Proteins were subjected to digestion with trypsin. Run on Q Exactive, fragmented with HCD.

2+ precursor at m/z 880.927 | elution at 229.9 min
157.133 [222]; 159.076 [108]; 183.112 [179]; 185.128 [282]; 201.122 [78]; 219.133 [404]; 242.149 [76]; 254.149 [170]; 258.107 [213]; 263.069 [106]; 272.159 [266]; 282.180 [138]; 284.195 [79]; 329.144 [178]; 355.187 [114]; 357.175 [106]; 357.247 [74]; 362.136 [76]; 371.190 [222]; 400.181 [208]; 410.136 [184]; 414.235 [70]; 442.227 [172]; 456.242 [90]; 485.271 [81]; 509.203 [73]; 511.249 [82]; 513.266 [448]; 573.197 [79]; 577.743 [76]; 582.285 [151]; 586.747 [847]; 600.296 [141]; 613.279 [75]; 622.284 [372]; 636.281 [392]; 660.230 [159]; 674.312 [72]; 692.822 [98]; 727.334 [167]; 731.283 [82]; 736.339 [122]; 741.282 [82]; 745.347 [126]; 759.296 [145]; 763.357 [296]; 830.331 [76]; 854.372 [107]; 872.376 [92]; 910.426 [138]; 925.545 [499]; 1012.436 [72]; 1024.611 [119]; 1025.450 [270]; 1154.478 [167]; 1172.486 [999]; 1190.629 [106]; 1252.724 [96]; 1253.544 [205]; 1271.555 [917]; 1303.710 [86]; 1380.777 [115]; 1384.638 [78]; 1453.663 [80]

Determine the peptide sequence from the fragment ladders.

The neutral mass of the precursor (m/z 880.927, 2+) is 1759.839 Da.

b series, N-terminal end first, starting from the mass of a proton (1.007):
b2 185.128: +184.121 = a gap that could be A + L/I
b3 242.149: +57.021 = G
b4 371.190: +129.041 = E
b5 442.227: +71.037 = A
b6 513.266: +71.039 = A
b7 600.296: +87.030 = S
b8 763.357: +163.061 = Y
b9 910.426: +147.069 = F
b10 1025.450: +115.024 = D
b11 1172.486: +147.036 = M(+15.99)
b12 1271.555: +99.069 = V
b13 1384.638: +113.083 = L/I
Step from the last b ion to MH+ less water: 358.20 = a gap of unknown composition

Result: [184.121 Da]GEAASYFDM(ox)VL[358.20 Da], incomplete where a mass is shown. L = Leu or Ile.

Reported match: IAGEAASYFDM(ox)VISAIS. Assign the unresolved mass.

184.121 Da is IA, whose residues add up to 184.121.
358.20 Da is SAIS, whose residues add up to 358.185.
Whole peptide: calculated 1759.834 Da, measured 1759.839.

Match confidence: confident
Assigned peaks: 157.133: a2 | 159.076: internal AS | 185.128: b2 | 201.122: y2-H2O | 219.133: y2 | 242.149: b3 | 258.107: internal AGE | 263.069: internal DM(ox) | 272.159: y3-H2O | 329.144: internal AGEA | 362.136: internal DM(ox)V | 371.190: b4 | 410.136: internal FDM(ox) | 414.235: a5 | 442.227: b5 | 485.271: a6 | 509.203: internal FDM(ox)V | 513.266: b6 | 573.197: internal YFDM(ox) | 582.285: b7-H2O | 600.296: b7 | 745.347: b8-H2O | 763.357: b8 | 910.426: b9 | 1025.450: b10 | 1154.478: b11-H2O | 1172.486: b11 | 1253.544: b12-H2O | 1271.555: b12 | 1384.638: b13 | 1453.663: b14-H2O